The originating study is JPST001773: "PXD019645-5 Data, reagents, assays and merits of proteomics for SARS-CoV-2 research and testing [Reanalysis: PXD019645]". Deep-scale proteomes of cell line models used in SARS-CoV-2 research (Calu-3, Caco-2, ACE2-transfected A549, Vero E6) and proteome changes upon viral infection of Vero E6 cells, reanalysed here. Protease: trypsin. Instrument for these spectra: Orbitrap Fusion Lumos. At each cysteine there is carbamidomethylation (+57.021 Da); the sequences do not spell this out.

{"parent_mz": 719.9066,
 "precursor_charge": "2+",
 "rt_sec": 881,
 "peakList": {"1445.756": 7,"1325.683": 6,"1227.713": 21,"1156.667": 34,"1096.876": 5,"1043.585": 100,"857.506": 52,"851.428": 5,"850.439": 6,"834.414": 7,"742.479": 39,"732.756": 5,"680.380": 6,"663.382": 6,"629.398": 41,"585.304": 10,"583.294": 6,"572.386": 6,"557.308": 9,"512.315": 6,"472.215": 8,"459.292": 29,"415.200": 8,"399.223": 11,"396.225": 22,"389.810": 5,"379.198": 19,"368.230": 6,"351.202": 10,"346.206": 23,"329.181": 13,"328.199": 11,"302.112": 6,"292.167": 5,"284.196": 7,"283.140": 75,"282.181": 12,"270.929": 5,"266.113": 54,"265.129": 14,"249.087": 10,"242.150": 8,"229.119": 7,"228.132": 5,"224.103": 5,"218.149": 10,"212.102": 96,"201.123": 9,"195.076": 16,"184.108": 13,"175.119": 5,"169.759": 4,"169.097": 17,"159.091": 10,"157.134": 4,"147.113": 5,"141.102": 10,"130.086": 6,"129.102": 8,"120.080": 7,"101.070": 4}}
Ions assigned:
y1 147.11
y2 218.15
y3 346.21
y4 459.29
y6 629.40
y7 742.48
y8 857.51
y9 1043.59
y10 1156.67
y11 1227.71
b2 212.10
b3 283.14
b4 396.23
y1-H2O 129.10
y1-NH3 130.09
y2-NH3 201.12
y3-H2O 328.20
y3-NH3 329.18
b2-NH3 195.08
b3-H2O 265.13
b3-NH3 266.11
b4-NH3 379.20
a2 184.11
a4 368.23
internal PA-CO 141.10
internal PA 169.10
internal DL 229.12
internal IQ 242.15
internal PAL 282.18
internal LGI 284.20
internal WD 302.11
internal DLGI 399.22
internal LWD 415.20
internal WDLG 472.22
Q immonium 101.07
W immonium 159.09
Possible peptides: {"NPALWDLGIIQAK": "99%"}
Modifications: none; Error: +0.4 ppm; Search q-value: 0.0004; Order taken from the database: N1-P2, G8-I9